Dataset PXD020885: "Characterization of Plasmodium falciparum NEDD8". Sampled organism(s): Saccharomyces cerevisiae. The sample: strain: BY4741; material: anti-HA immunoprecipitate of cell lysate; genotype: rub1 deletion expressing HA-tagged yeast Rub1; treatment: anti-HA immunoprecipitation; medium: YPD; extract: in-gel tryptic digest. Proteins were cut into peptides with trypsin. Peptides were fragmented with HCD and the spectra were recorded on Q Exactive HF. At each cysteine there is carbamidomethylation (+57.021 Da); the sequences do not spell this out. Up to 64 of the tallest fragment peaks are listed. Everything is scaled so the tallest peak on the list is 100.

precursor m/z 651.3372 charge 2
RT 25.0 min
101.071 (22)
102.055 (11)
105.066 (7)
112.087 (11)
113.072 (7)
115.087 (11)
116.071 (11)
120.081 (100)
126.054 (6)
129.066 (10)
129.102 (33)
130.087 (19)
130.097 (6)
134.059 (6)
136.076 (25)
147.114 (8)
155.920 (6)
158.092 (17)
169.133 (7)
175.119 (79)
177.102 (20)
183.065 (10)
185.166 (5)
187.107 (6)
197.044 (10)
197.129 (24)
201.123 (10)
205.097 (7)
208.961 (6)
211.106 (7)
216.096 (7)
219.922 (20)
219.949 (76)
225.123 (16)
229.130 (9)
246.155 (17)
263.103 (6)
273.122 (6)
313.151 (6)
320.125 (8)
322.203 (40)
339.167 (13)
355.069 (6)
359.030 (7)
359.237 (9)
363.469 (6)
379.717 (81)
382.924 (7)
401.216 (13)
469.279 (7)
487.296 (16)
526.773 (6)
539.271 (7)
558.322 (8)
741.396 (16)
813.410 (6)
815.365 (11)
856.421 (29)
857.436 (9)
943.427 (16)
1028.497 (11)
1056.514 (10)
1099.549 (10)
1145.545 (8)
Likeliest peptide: (-17.03)-QLGFDDRQIAR
Posterior probability: 90%
Theoretical neutral mass: 1300.6524 Da
Explained intensity: 56%
Bonds covered: 7 of 10
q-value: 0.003
Observed mass: 1300.660 Da
Assignments:
101.071 (22) = imm(Q)
102.055 (11) = ?
105.066 (7) = ?
112.087 (11) = imm(R-NH3)
113.072 (7) = ?
115.087 (11) = ?
116.071 (11) = ?
120.081 (100) = imm(F)
126.054 (6) = ?
129.066 (10) = ?
129.102 (33) = ?
130.087 (19) = ?
130.097 (6) = ?
134.059 (6) = ?
136.076 (25) = ?
147.114 (8) = ?
155.920 (6) = ?
158.092 (17) = y1-NH3+
169.133 (7) = ?
175.119 (79) = y1+
177.102 (20) = int. GF-CO
183.065 (10) = ?
185.166 (5) = ?
187.107 (6) = ?
197.044 (10) = ?
197.129 (24) = a2+
201.123 (10) = ?
205.097 (7) = int. GF
208.961 (6) = ?
211.106 (7) = ?
216.096 (7) = ?
219.922 (20) = ?
219.949 (76) = ?
225.123 (16) = b2+
229.130 (9) = y2-NH3+
246.155 (17) = y2+
263.103 (6) = int. FD
273.122 (6) = ?
313.151 (6) = ?
320.125 (8) = int. GFD
322.203 (40) = y5++
339.167 (13) = ?
355.069 (6) = ?
359.030 (7) = ?
359.237 (9) = y3+
363.469 (6) = ?
379.717 (81) = y6++
382.924 (7) = ?
401.216 (13) = ?
469.279 (7) = ?
487.296 (16) = y4+
526.773 (6) = ?
539.271 (7) = y9++
558.322 (8) = ?
741.396 (16) = y6-NH3+
813.410 (6) = ?
815.365 (11) = b7+
856.421 (29) = y7-NH3+
857.436 (9) = ?
943.427 (16) = b8+
1028.497 (11) = ?
1056.514 (10) = b9+
1099.549 (10) = ?
1145.545 (8) = ?